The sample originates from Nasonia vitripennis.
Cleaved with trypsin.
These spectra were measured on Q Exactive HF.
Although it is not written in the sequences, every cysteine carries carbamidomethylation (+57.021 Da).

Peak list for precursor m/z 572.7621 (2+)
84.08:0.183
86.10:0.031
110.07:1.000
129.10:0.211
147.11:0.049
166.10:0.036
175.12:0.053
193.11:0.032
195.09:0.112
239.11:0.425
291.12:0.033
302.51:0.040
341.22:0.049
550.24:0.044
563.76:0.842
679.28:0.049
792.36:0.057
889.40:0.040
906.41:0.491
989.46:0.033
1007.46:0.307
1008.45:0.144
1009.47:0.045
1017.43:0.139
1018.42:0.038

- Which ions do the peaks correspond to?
  110.07: imm(H); 563.76: precursor-H2O++; 906.41: y7; 239.11: b2; 1007.46: y8; 792.36: y6; 175.12: y1; 679.28: y5; 550.24: y4; 86.10: imm(L/I)

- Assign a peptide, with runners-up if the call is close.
  HTNLEQCSR - 99%

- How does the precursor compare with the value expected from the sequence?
  The m/z should be 572.7618 in theory, so the error is +0.5 ppm.